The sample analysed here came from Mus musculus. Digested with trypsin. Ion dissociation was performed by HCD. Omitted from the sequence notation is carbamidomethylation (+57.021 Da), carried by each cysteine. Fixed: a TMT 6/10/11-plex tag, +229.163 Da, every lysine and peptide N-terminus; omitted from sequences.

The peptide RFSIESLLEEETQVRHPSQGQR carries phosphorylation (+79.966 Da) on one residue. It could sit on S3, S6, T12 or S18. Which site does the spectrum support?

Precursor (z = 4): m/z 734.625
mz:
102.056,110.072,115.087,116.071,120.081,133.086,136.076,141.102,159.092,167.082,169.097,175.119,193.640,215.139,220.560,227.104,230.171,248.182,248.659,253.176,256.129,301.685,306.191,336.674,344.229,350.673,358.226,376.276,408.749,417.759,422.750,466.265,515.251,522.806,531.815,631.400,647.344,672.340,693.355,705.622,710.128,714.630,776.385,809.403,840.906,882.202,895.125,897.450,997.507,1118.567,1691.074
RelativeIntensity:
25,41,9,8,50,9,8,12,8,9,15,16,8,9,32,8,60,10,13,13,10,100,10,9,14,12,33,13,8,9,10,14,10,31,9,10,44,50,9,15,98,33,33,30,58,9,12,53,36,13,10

The position is S3, as in RFS(+79.97)IESLLEEETQVRHPSQGQR. A modification at S3 accounts for b3(2+) at 350.673, y17(2+) at 997.507 and y19(2+) at 1118.567, whereas one at S6 does not. When tested against y11(2+) at 647.344, y14(2+) at 840.906 and y15(2+) at 897.450, the placement at S3 holds and the placement at T12 does not. y6 at 672.340, y14(2+) at 840.906 and y15(2+) at 897.450 can be matched with the modification on S3, but not with it on S18.

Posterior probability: 99%
Explained peaks: b3-H3PO4(2+) 301.69; precursor-H3PO4(4+) 710.13; tag ion 230.17; y14(2+) 840.91; y15(2+) 897.45; immonium F 120.08; y6 672.34; y11(2+) 647.34; immonium H 110.07; y17(2+) 997.51; y13(2+) 776.39; b4-H3PO4(2+) 358.23; b7-H3PO4(2+) 522.81; y7 809.40; immonium E 102.06; y1 175.12; b6-H3PO4(2+) 466.27; y19(2+) 1118.57; b3(2+) 350.67; b6(2+) 515.25; b5-H3PO4(2+) 422.75; y6(2+) 336.67; b1(2+) 193.64